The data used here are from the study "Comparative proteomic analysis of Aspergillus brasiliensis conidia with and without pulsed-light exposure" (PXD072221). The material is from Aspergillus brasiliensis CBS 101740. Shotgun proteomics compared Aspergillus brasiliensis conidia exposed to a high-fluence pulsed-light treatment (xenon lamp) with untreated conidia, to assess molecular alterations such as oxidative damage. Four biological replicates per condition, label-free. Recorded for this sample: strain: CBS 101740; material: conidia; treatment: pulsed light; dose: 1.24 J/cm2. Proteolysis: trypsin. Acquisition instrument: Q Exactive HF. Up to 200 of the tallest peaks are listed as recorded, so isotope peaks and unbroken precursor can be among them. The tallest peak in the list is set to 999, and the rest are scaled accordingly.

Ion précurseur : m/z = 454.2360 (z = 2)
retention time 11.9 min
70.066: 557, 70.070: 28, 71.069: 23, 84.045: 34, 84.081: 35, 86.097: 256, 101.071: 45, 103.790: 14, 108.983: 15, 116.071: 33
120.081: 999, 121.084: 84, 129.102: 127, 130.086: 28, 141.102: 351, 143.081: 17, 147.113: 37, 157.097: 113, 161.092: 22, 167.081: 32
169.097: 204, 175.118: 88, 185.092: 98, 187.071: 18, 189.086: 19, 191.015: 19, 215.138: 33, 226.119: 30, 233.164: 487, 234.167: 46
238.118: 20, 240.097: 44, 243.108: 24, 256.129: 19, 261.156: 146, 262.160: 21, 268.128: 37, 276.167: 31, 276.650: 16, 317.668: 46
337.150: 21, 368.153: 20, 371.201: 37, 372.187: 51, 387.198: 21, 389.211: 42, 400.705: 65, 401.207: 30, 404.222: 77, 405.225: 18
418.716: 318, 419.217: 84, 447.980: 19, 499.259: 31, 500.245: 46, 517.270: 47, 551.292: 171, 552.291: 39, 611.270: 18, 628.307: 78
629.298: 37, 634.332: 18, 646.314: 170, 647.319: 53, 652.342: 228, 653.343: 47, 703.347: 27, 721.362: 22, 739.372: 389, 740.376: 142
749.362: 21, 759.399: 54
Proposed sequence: APSTFQTR, probability 99%
Modified residues: none; Monoisotopic mass: 906.4559 Da; Precursor mass error: +1.7 ppm; Matched intensity: 65%; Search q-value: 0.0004; Species: Aspergillus brasiliensis
Fragment ions:
70.066 imm P
71.069 imm P 13C
84.045 imm Q-17
101.071 imm Q
120.081 imm F
121.084 imm F 13C
141.102 a2
157.097 internal PS-28
161.092 internal ST-28
167.081 internal PS-18
169.097 b2
175.118 y1
185.092 internal PS
189.086 internal ST
238.118 b3-18
256.129 b3
276.167 y2
317.668 y5-18^2
387.198 y3-17
404.222 y3
405.225 y3 13C
418.716 y7^2
419.217 y7^2 13C
551.292 y4
552.291 y4 13C
634.332 y5-18
652.342 y5
653.343 y5 13C
721.362 y6-18
739.372 y6
740.376 y6 13C
Probable co-eluting peptide: FLEQQNK/2 at m/z 453.74, with y1 147.113, y2 261.156, y3 389.211, y4 517.270, b5 646.314, y6 759.399